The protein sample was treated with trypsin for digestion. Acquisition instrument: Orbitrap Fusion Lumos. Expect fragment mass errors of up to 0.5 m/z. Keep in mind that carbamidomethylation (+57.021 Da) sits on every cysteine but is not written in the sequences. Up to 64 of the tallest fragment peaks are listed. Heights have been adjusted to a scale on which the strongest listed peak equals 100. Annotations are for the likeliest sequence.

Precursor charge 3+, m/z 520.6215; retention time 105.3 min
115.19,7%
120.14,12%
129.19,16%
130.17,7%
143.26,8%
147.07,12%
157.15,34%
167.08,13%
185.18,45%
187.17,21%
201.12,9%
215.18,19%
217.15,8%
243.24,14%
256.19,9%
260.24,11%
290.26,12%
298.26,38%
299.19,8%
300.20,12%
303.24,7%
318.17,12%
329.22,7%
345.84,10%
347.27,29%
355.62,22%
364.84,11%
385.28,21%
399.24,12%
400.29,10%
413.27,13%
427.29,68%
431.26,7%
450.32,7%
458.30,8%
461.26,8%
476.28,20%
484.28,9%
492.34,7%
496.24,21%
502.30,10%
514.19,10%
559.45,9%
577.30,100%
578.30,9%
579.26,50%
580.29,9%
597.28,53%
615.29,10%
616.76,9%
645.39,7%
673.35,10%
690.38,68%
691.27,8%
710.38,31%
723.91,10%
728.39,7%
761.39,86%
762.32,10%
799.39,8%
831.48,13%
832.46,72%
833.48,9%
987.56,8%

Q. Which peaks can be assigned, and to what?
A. 147.07 is y1 +K, 260.24 is y2 +L, 347.27 is y3 +S, 476.28 is y4 +E, 577.30 is y5 +T, 690.38 is y6 +I, 345.84 is y6++, 761.39 is y7 +A, 832.46 is y8 +A, 723.91 is y14++, 185.18 is b2 +[+42.0106]-AA, 298.26 is b3 +L, 427.29 is b4 +E, 514.19 is b5 +S, 615.29 is b6 +T, 728.39 is b7 +L, 364.84 is b7++, 799.39 is b8 +A, 492.34 is b10++ +AI, 329.22 is y3-H2O, 458.30 is y4-H2O, 673.35 is y6-NH3, 167.08 is b2-H2O, 496.24 is b5-H2O, 597.28 is b6-H2O, 710.38 is b7-H2O, 157.15 is a2, 399.24 is a4, 578.30 is y5 M+1, 691.27 is y6 M+1, 762.32 is y7 M+1, 833.48 is y8 M+1

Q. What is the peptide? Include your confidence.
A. [+42.0106]-AALESTLAAITESLK
ID confidence: probable, 90%
Close rivals: n/a

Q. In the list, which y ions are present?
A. y1, y2, y3, y4, y5, y6, y7, y8 and y14.